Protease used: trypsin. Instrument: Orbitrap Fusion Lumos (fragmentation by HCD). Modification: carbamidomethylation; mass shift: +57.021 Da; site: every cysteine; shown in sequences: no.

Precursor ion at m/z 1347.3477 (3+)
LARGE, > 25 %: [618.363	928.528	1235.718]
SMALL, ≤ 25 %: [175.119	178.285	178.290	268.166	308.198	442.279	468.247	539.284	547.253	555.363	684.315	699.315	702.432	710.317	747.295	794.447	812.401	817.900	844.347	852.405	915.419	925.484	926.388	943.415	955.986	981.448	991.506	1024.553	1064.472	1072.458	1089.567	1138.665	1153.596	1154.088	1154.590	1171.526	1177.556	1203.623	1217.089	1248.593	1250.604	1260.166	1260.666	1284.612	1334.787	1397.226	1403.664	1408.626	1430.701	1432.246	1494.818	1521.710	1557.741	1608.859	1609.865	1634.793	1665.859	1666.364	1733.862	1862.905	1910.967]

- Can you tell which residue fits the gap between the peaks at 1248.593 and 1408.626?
  The peaks are 160.033 apart, matching cysteine (C) with carbamidomethylation with residue mass 160.031.

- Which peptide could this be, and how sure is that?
  1. AAFEQYPQEIACIIVEPVAGNMNCVPPLPEFLPGLR	near certain, 99%

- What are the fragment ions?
  175.12  y1
442.28  y4
555.36  y5
702.43  y6
928.53  y8
1138.67  y10
1235.72  y11
618.36  y11++
1334.79  y12
1494.82  y13
1608.86  y14
1910.97  y17
955.99  y17++
991.51  y18++
1089.57  y20++
1154.09  y21++
1203.62  y22++
1260.17  y23++
1432.25  y26++
1665.86  y30++
547.25  b5
710.32  b6
1064.47  b9
1177.56  b10
1248.59  b11
1408.63  b12
1521.71  b13
1634.79  b14
1733.86  b15
1862.91  b16
268.17  internal PVA
308.20  internal PPL
468.25  internal PQEI
539.28  internal PQEIA
699.32  internal PQEIAC
1154.59  y21++ 13C
1260.67  y23++ 13C
1609.87  y14 13C

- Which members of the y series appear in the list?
  y1, y4, y5, y6, y8, y10, y11, y12, y13, y14, y17, y18, y20, y21, y22, y23, y26 and y30.